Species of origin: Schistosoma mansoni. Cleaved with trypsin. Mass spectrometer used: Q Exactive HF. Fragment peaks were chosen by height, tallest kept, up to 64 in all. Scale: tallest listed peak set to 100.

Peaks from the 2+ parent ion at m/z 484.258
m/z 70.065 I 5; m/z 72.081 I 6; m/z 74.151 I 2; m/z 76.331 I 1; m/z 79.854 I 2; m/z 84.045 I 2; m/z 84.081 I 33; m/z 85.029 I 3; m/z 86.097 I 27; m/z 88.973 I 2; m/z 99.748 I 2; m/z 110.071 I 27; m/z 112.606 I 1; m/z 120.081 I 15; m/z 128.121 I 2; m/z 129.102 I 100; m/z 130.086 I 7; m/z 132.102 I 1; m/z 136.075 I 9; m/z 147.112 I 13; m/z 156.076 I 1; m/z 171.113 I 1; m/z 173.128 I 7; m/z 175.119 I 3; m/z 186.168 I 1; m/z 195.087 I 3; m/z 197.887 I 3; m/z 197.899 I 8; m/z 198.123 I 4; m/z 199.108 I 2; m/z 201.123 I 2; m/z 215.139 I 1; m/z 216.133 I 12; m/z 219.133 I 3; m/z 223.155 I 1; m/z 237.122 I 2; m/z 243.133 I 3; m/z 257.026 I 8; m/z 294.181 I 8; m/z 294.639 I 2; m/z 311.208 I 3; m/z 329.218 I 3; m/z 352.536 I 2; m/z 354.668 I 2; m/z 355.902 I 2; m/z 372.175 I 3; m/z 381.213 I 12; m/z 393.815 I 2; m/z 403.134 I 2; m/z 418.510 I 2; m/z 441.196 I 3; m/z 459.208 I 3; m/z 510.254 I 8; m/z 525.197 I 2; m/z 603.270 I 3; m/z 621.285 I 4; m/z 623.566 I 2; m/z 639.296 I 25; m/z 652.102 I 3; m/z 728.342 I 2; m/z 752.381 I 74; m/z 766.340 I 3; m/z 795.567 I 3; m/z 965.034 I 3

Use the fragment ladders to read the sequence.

For precursor m/z 484.258 and charge 2+: neutral mass 966.501 Da.

y ions in order from the C-terminus, measured from water plus a proton (19.018):
y1 147.112: +128.094 = K
y2 294.181: +147.069 = F
y3 381.213: +87.032 = S
y4 510.254: +129.041 = E
y5 639.296: +129.042 = E
y6 752.381: +113.085 = L/I
Taking the last y ion from MH+ leaves 215.13 = a gap that fits K + S (order open)

b ladder, starting at 1.007 for a proton, read from the N-terminus:
b2 216.133: +215.126 = a gap that fits K + S (order open)
b3 329.218: +113.085 = L/I

Sequence with mass gaps: <gap 215.126>LEESFK. I and L are not distinguished.

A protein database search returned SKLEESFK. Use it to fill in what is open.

- SK: calculated 215.127, observed 215.126
Total: 966.502 Da calculated, 966.501 Da from the precursor.

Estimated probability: 0.99
Fragment annotation:
84.05	E-H2O immonium
84.08	K-NH3 immonium
86.10	L/I immonium
120.08	F immonium
129.10	y1-H2O
130.09	y1-NH3
147.11	y1
198.12	b2-H2O
199.11	b2-NH3
215.14	internal LE-CO
216.13	b2
243.13	internal LE
294.18	y2
311.21	b3-H2O
329.22	b3
372.18	internal LEE
381.21	y3
459.21	internal LEES
510.25	y4
621.29	y5-H2O
639.30	y5
752.38	y6